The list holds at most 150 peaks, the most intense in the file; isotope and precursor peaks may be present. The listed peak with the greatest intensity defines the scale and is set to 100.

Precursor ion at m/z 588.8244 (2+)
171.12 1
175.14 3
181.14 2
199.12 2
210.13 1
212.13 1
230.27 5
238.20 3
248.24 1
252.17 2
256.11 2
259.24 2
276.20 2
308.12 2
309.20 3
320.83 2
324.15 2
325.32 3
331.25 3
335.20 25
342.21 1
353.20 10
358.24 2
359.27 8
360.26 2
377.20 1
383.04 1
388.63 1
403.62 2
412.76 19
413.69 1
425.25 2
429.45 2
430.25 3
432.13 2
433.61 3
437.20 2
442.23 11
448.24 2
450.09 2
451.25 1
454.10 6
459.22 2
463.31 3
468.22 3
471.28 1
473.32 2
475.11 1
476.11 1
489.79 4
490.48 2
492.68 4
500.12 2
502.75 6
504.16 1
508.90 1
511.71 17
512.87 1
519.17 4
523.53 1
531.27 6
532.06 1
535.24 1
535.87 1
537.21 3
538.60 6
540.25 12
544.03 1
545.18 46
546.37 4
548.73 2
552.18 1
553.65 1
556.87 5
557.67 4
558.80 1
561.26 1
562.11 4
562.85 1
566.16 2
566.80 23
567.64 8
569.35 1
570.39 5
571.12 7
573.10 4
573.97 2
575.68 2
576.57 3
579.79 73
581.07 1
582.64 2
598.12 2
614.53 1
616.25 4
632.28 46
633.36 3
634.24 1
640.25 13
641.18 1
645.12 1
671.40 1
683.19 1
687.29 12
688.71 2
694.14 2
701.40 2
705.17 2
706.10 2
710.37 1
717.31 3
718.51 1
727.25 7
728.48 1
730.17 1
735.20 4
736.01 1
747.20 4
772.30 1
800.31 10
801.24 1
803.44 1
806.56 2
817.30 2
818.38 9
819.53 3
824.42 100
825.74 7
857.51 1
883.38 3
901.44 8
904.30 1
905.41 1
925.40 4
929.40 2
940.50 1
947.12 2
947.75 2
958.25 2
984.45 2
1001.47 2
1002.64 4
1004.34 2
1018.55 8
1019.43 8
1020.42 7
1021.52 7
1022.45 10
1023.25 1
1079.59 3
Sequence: (+229.16)-EADAALTTR
Confidence: confident, 99%
Modifications: a TMT 6/10/11-plex tag on the N-terminus; Calculated monoisotopic mass: 1175.6349 Da; Intensity explained: 30%; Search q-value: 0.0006; Species: Paratrimastix pyriformis; Measured neutral mass: 1175.634 Da
What each peak is:
m/z 175.14: y1
m/z 331.25: a1
m/z 430.25: b2
m/z 545.18: b3
m/z 546.37: b3 isotope
m/z 579.79: precursor-H2O^2
m/z 616.25: b4
m/z 632.28: y6
m/z 633.36: y6 isotope
m/z 687.29: b5
m/z 800.31: b6
m/z 801.24: b6 isotope
m/z 818.38: y8
m/z 819.53: y8 isotope
m/z 883.38: b7-H2O
m/z 901.44: b7
m/z 984.45: b8-H2O

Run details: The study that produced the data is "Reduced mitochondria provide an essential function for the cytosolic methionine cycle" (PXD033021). Biological source: Paratrimastix pyriformis. The sample: material: cells; tmt channels: differential centrifugation subcellular fractions (LOPIT). Digestion: trypsin. The peptide ions were fragmented by CID; the mass spectrometer was Orbitrap Fusion. Fragments were measured at unit resolution, so match them within 0.5 m/z.